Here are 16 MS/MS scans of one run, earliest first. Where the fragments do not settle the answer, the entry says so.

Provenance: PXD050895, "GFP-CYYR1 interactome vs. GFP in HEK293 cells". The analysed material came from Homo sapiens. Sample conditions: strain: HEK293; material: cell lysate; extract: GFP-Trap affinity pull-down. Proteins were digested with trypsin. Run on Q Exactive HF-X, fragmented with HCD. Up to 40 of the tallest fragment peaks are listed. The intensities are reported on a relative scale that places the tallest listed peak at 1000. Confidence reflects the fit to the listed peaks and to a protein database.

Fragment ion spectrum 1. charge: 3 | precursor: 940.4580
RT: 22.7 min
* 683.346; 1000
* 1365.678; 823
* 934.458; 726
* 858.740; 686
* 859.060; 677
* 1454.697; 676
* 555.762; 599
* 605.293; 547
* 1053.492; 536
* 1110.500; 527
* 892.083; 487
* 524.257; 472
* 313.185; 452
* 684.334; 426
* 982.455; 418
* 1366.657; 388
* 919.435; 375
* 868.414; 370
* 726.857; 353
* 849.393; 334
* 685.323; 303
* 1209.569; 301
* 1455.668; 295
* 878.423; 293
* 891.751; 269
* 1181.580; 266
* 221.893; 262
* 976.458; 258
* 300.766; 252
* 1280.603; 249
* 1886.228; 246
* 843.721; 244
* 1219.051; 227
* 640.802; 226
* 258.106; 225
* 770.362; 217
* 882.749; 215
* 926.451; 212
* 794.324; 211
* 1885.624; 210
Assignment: GEAAAERPGEAAVASSPSKANGQENGHVK
ID confidence: 99%
Peak labels:
| m/z | ion |
|---|---|
| 258.106 | b(3) |
| 313.185 | int(PSK) |
| 555.762 | b(12)^2 |
| 605.293 | b(13)^2 |
| 640.802 | b(14)^2 |
| 683.346 | y(6) |
| 684.334 | b(15)^2 |
| 685.323 | b(7) |
| 726.857 | y(14)^2 |
| 770.362 | y(15)^2 |
| 868.414 | y(8) |
| 878.423 | y(27)^3 |
| 919.435 | b(20)^2 |
| 926.451 | y(19)^2 |
| 934.458 | parent-H2O^3 |
| 976.458 | b(21)^2 |
| 982.455 | y(9) |
| 1053.492 | y(10) |
| 1110.500 | b(12) |
| 1181.580 | y(11) |
| 1209.569 | b(13) |
| 1219.051 | b(26)^2 |
| 1280.603 | b(14) |
| 1365.678 | y(13) |
| 1454.697 | b(16) |

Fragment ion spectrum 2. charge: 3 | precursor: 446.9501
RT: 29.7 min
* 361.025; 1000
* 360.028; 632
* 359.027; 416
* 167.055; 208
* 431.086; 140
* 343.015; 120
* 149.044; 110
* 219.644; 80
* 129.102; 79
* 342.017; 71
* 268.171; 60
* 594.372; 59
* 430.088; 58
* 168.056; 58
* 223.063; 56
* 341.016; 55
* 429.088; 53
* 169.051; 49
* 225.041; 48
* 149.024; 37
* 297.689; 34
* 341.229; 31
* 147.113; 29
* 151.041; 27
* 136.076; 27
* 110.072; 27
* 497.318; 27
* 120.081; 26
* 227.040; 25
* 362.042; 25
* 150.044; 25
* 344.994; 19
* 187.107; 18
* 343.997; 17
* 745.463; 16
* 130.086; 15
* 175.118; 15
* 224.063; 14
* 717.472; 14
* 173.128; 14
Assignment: RAIPPPLPPKPR
ID confidence: 90%
Peak labels:
| m/z | ion |
|---|---|
| 175.118 | y(1) |
| 219.644 | b(4)^2 |
| 268.171 | b(5)^2 |
| 297.689 | y(5)^2 |
| 341.229 | b(3) |
| 497.318 | y(4) |
| 594.372 | y(5) |
| 717.472 | a(7) |
| 745.463 | b(7) |

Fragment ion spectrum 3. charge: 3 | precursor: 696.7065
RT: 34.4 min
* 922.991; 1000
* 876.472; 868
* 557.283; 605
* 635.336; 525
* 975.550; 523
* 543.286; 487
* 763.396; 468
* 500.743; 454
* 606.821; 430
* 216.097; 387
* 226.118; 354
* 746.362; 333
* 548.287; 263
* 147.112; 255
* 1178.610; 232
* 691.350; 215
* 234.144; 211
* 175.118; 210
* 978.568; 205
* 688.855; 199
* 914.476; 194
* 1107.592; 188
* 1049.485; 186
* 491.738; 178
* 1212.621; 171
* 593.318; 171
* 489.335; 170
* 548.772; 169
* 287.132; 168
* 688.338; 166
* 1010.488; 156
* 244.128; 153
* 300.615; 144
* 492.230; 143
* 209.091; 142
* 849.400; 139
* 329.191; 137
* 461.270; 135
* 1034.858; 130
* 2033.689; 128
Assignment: DKGTGREQQIVIQSSGGLSK
ID confidence: 90%
Peak labels:
| m/z | ion |
|---|---|
| 147.112 | y(1) |
| 216.097 | int(QS) |
| 226.118 | b(2)-H2O |
| 234.144 | y(2) |
| 244.128 | b(2) |
| 461.270 | y(5) |
| 491.738 | b(9)-H2O^2 |
| 492.230 | b(9)-NH3^2 |
| 500.743 | b(9)^2 |
| 548.287 | b(10)-H2O^2 |
| 548.772 | b(10)-NH3^2 |
| 557.283 | b(10)^2 |
| 606.821 | b(11)^2 |
| 635.336 | y(7) |
| 746.362 | y(8)-NH3 |
| 763.396 | y(8) |
| 876.472 | y(9) |
| 914.476 | y(18)-NH3^2 |
| 922.991 | y(18)^2 |
| 975.550 | y(10) |
| 1212.621 | b(11) |

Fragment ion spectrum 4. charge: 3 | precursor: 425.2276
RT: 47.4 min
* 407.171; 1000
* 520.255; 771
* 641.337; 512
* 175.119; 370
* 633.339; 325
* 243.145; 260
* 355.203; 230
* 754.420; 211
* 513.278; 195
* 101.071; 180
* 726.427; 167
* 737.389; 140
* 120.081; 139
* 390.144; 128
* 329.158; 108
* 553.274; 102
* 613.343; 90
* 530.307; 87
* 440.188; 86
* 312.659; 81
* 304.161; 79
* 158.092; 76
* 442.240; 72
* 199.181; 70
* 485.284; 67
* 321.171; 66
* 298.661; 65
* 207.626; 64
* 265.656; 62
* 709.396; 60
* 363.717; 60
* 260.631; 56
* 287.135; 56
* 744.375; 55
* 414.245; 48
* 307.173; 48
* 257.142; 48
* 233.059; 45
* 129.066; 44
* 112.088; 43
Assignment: GDRIAQLICER
ID confidence: 99%
Peak labels:
| m/z | ion |
|---|---|
| 101.071 | imm Q |
| 112.088 | imm R-NH3 |
| 158.092 | y(1)-NH3 |
| 175.119 | y(1) |
| 233.059 | int(CE) |
| 257.142 | b(5)^2 |
| 260.631 | y(4)^2 |
| 287.135 | y(2)-NH3 |
| 304.161 | y(2) |
| 312.659 | b(6)-NH3^2 |
| 321.171 | b(6)^2 |
| 329.158 | b(3) |
| 390.144 | y(3)-NH3 |
| 407.171 | y(3) |
| 414.245 | a(4) |
| 442.240 | b(4) |
| 485.284 | a(5) |
| 513.278 | b(5) |
| 520.255 | y(4) |
| 613.343 | a(6) |
| 633.339 | y(5) |
| 641.337 | b(6) |
| 726.427 | a(7) |
| 737.389 | b(7)-NH3 |
| 744.375 | y(6)-NH3 |
| 754.420 | b(7) |

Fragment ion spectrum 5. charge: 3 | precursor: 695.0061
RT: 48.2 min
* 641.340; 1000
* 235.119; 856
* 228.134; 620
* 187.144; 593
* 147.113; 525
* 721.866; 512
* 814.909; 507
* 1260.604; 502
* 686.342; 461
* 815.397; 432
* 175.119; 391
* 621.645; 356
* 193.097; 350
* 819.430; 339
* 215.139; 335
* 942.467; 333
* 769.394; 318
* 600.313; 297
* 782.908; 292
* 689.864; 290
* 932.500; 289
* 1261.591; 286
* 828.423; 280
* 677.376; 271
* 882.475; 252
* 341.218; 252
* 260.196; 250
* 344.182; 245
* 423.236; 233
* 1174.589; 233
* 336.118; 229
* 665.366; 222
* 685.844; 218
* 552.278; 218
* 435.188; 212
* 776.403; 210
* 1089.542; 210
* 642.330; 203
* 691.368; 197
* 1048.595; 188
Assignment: GYPHWPARIDEM[+15.9949]PEAAVK
ID confidence: 60%
Not ruled out: anything else (prob. 40%)
Peak labels:
| m/z | ion |
|---|---|
| 147.113 | y(1) |
| 193.097 | a(2) |
| 621.645 | y(16)^3 |
| 721.866 | y(13)^2 |
| 782.908 | y(14)-CH4SO^2 |
| 814.909 | y(14)^2 |
Probably mixed in: KGNFNYIEFTR (2+, m/z 694.85): y(1) 175.119, y(3) 423.236, y(4) 552.278, y(5) 665.366, y(6) 828.423, y(7) 942.467, y(8) 1089.542, y(10) 1260.604

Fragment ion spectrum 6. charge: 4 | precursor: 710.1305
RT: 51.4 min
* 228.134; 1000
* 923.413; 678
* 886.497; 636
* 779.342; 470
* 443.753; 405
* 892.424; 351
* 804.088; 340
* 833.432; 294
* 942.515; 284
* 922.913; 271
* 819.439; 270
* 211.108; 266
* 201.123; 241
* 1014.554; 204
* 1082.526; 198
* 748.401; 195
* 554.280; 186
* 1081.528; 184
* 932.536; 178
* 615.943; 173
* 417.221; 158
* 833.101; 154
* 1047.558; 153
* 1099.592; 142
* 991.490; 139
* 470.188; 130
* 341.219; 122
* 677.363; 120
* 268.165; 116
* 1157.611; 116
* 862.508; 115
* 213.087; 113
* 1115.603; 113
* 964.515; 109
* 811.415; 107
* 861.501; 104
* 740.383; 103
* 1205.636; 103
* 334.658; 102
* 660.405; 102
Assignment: VQISPDSGGLPERSVSLTGAPESVQKAK
ID confidence: 90%
Peak labels:
| m/z | ion |
|---|---|
| 201.123 | y(2)-NH3 |
| 211.108 | b(2)-NH3 |
| 213.087 | int(PD) |
| 228.134 | b(2) |
| 268.165 | int(GLP) |
| 341.219 | b(3) |
| 443.753 | y(8)^2 |
| 660.405 | y(6) |
| 804.088 | y(24)^3 |
| 833.101 | y(25)^3 |
| 833.432 | y(25)^3 M+1 |
| 886.497 | y(8) |
| 942.515 | y(18)^2 |
| 1014.554 | y(10) |
| 1047.558 | y(21)-NH3^2 |
| 1099.592 | y(22)^2 |
| 1115.603 | y(11) |
| 1205.636 | y(24)^2 |

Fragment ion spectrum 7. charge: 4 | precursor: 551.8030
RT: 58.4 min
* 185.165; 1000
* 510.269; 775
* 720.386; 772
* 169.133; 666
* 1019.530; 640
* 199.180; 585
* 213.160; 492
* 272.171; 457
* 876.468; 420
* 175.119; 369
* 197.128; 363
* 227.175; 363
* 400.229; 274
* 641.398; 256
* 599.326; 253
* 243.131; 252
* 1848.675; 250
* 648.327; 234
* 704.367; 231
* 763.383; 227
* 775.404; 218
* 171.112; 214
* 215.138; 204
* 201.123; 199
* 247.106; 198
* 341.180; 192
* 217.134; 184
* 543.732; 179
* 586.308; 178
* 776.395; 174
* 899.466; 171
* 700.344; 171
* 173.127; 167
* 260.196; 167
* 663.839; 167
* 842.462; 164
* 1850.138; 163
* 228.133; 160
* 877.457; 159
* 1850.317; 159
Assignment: VAFRETITAPVPFDFTHKK
ID confidence: 60%
Not ruled out: anything else (prob. 40%)
Peak labels:
| m/z | ion |
|---|---|
| 171.112 | b(2) |
| 510.269 | y(8)^2 |
| 599.326 | y(10)-H2O^2 |
| 704.367 | b(6) |
| 775.404 | y(6) |
| 1019.530 | y(8) |

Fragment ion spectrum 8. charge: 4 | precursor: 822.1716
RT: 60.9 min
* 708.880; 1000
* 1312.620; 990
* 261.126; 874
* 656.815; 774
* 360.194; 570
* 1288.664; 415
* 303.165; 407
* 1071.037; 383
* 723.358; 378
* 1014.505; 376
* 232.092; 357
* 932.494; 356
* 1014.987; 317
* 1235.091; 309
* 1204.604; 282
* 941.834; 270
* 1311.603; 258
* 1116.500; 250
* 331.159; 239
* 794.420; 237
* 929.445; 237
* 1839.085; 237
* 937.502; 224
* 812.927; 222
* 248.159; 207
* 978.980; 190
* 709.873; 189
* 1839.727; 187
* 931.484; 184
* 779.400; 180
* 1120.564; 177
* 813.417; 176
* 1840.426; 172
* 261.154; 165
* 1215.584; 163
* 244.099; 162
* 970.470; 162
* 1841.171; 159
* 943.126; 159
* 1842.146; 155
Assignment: IM[+15.9949]VVGSTINDVLAVNTPKDAAQQDAKAEENK
ID confidence: 90%
Peak labels:
| m/z | ion |
|---|---|
| 261.126 | b(2) |
| 261.154 | y(2) |
| 360.194 | b(3) |
| 929.445 | y(17)^2 |
| 931.484 | b(9) |
| 943.126 | y(27)^3 |
| 970.470 | y(18)-NH3^2 |
| 978.980 | y(18)^2 |
| 1014.505 | y(19)^2 |
| 1071.037 | y(20)^2 |
| 1120.564 | y(21)^2 |
| 1235.091 | y(23)^2 |

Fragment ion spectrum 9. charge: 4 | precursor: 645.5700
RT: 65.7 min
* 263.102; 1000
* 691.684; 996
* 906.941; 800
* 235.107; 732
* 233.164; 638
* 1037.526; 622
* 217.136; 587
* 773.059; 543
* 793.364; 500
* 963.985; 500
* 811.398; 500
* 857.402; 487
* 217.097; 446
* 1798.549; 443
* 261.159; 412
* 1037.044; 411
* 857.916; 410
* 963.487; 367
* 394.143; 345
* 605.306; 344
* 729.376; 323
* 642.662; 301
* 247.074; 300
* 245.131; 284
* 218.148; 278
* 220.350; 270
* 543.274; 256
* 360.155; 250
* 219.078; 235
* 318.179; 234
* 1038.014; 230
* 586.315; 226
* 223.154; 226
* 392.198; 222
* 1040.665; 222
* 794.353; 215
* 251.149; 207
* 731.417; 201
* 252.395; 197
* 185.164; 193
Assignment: FDMIFIVKDEHNEERDVMLAK
ID confidence: 90%
Peak labels:
| m/z | ion |
|---|---|
| 217.136 | int(MI-CO) |
| 218.148 | y(2) |
| 219.078 | int(DM-CO) |
| 233.164 | int(IF-CO) |
| 235.107 | a(2) |
| 245.131 | int(MI) |
| 247.074 | int(DM) |
| 261.159 | int(IF) |
| 263.102 | b(2) |
| 360.155 | int(DMI) |
| 392.198 | int(MIF) |
| 394.143 | b(3) |
| 642.662 | y(16)^3 |
| 691.684 | y(17)^3 |
| 729.376 | y(18)^3 |
| 773.059 | y(19)^3 |
| 793.364 | y(13)^2 |
| 811.398 | y(20)^3 |
| 857.402 | y(14)^2 |
| 906.941 | y(15)^2 |
| 963.487 | y(16)^2 |
| 963.985 | y(16)^2 M+1 |

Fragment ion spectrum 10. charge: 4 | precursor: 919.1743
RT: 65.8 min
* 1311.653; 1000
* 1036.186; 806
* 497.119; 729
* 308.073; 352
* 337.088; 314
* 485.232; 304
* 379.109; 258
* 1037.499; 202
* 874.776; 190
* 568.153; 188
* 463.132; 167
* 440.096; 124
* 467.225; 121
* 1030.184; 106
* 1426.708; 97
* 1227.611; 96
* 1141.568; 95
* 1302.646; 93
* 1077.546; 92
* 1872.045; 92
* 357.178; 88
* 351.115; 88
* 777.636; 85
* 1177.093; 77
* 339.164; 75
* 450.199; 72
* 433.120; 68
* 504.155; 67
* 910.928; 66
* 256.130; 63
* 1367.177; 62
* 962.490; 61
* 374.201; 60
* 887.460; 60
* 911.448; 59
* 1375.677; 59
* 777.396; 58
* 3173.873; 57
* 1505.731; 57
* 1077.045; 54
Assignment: [+42.0106]-M[+15.9949]M[+15.9949]CGAPSATQPATAETQHIADQVRSQLEEKENK
ID confidence: 90%
Peak labels:
| m/z | ion |
|---|---|
| 256.130 | int(APS) |
| 308.073 | int(M[+15.9949]CG) |
| 337.088 | b(2) |
| 357.178 | int(PSAT) |
| 379.109 | int(M[+15.9949]CGA) |
| 433.120 | b(4)-CH4SO |
| 440.096 | b(3) |
| 485.232 | int(PSATQ) |
| 497.119 | b(4) |
| 504.155 | b(5)-CH4SO |
| 568.153 | b(5) |
| 874.776 | y(23)^3 |
| 962.490 | y(16)^2 |
| 1036.186 | y(28)^3 |
| 1077.045 | y(18)^2 |
| 1077.546 | y(18)^2 M+1 |
| 1141.568 | y(19)^2 |
| 1177.093 | y(20)^2 |
| 1227.611 | y(21)^2 |
| 1302.646 | y(23)-H2O^2 |
| 1311.653 | y(23)^2 |
| 1367.177 | y(24)-NH3^2 |
| 1375.677 | y(24)^2 |

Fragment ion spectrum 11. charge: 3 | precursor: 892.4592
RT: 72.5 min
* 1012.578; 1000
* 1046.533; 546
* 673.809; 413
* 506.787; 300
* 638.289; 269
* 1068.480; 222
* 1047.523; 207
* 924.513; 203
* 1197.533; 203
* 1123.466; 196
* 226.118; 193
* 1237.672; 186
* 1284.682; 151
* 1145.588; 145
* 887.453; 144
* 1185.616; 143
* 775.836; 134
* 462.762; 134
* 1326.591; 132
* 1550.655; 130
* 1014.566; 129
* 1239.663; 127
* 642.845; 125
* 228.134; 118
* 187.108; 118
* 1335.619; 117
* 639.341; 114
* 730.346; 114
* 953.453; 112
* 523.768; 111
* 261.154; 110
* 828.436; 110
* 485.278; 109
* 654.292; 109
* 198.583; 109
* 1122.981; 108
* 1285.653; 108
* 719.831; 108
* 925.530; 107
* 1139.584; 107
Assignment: VVRELQAQIAELQEDFESEKASR
ID confidence: 60%
Not ruled out: anything else (prob. 40%)
Peak labels:
| m/z | ion |
|---|---|
| 462.762 | b(8)^2 |
| 654.292 | y(11)-H2O^2 |
| 719.831 | y(12)^2 |
| 775.836 | y(13)-NH3^2 |
| 924.513 | b(8) |
| 953.453 | y(8) |
| 1068.480 | y(9) |
| 1197.533 | y(10) |
| 1237.672 | b(11) |
| 1550.655 | y(13)-NH3 |

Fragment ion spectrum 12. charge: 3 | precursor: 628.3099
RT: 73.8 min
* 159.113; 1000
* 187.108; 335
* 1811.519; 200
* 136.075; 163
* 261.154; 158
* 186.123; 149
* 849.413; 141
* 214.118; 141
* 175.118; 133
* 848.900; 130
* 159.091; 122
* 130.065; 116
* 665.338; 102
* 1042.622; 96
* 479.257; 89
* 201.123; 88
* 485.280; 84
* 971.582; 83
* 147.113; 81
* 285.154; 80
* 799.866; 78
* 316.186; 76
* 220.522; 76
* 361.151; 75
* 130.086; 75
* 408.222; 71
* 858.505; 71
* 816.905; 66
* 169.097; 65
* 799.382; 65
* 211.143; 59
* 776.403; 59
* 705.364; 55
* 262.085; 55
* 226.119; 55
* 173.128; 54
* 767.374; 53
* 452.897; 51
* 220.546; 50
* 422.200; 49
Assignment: SVVNM[+15.9949]EWDKIWAFNK
ID confidence: 99%
Peak labels:
| m/z | ion |
|---|---|
| 130.086 | y(1)-NH3 |
| 147.113 | y(1) |
| 159.091 | imm W |
| 159.113 | a(2) |
| 169.097 | b(2)-H2O |
| 186.123 | int(VN-CO) |
| 187.108 | b(2) |
| 214.118 | int(VN) |
| 261.154 | y(2) |
| 262.085 | int(NM[+15.9949]) |
| 361.151 | int(VNM[+15.9949]) |
| 408.222 | y(3) |
| 479.257 | y(4) |
| 665.338 | y(5) |
| 767.374 | y(12)-CH4SO^2 |
| 799.382 | y(12)^2 |
| 816.905 | y(13)-CH4SO^2 |
| 848.900 | y(13)^2 |

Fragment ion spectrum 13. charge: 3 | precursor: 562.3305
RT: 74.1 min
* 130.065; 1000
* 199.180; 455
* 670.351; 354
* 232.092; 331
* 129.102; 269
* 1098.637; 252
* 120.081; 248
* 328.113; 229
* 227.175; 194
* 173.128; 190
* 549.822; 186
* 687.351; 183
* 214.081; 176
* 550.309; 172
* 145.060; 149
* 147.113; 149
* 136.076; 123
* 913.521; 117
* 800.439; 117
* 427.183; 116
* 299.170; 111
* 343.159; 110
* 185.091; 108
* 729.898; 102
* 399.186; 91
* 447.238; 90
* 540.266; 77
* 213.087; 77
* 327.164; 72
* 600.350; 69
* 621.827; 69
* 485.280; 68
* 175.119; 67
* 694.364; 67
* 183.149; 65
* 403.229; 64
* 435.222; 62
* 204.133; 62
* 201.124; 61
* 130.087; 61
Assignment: LLASTTPEEILEKLK
ID confidence: 90%
Peak labels:
| m/z | ion |
|---|---|
| 129.102 | y(1)-H2O |
| 130.087 | y(1)-NH3 |
| 147.113 | y(1) |
| 199.180 | a(2) |
| 227.175 | b(2) |
| 549.822 | y(9)^2 |
| 600.350 | y(10)^2 |
| 729.898 | y(13)^2 |
| 1098.637 | y(9) |

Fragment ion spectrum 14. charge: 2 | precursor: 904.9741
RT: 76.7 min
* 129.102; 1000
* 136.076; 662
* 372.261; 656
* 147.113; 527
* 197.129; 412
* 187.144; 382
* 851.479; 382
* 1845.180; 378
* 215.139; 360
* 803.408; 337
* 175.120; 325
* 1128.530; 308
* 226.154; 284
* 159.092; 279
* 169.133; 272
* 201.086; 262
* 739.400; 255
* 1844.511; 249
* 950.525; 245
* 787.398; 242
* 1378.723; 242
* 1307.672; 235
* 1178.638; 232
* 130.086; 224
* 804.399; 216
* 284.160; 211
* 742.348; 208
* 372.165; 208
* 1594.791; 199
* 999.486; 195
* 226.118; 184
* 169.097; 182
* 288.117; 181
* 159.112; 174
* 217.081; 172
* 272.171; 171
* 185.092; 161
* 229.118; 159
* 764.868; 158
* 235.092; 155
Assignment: ITSEAEDLVANFFPKK
ID confidence: 90%
Peak labels:
| m/z | ion |
|---|---|
| 129.102 | y(1)-H2O |
| 130.086 | y(1)-NH3 |
| 147.113 | y(1) |
| 187.144 | a(2) |
| 197.129 | b(2)-H2O |
| 215.139 | b(2) |
| 284.160 | b(3)-H2O |
| 288.117 | int(SEA) |
| 372.261 | y(3) |
| 851.479 | y(7) |
Probably mixed in: AYHEQLSVAEITNACFEPANQM[+15.9949]VK (3+, m/z 903.76): b(3) 372.165, b(6) 742.348, y(7) 803.408, b(9) 999.486, b(10) 1128.530

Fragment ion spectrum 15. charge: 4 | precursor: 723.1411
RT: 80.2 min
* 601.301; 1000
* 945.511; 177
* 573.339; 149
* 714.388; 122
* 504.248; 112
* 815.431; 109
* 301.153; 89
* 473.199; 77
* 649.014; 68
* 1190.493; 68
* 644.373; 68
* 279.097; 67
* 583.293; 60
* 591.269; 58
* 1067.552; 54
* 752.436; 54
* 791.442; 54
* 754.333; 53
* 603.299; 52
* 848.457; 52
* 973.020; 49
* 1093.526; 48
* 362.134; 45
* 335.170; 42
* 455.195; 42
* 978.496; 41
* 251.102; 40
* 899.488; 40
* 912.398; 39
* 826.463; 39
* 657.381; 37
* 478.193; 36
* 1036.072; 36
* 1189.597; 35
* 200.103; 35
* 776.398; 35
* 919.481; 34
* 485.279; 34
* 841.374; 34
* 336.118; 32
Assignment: KLAVNMVPFPRLHFFM[+15.9949]PGFAPLTSR
ID confidence: 90%
Peak labels:
| m/z | ion |
|---|---|
| 573.339 | y(5) |
| 644.373 | y(6) |
| 649.014 | b(16)^3 |
| 657.381 | b(6) |
| 752.436 | b(13)^2 |
| 791.442 | y(7) |
| 848.457 | y(8) |
| 899.488 | b(15)^2 |
| 945.511 | y(9) |
| 973.020 | b(16)^2 |
| 1067.552 | y(18)^2 |
Probably mixed in: AAGYDLYSAYDYTIPPMEK (3+, m/z 723.33): b(3) 200.103, b(5) 478.193, y(4) 504.248, y(5) 601.301, y(6) 714.388, y(7) 815.431, b(8) 841.374, y(8) 978.496, y(9) 1093.526, b(11) 1190.493

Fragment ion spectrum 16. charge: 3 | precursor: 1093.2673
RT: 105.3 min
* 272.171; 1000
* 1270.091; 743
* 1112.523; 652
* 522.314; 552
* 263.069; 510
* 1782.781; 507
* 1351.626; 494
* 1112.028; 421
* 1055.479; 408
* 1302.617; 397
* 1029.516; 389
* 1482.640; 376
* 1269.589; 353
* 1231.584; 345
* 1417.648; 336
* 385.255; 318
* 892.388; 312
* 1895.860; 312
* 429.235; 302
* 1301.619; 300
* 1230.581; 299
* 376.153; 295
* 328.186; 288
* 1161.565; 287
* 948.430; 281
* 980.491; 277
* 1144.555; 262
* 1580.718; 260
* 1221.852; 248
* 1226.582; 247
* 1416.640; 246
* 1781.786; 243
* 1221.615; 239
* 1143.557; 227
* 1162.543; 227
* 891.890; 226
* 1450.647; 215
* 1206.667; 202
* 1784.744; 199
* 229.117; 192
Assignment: [-17.0265]-QATKDAGVIAGLNVLRIINEPTAAAIAYGLDR
ID confidence: 45%
Not ruled out: anything else (prob. 55%)
Peak labels: none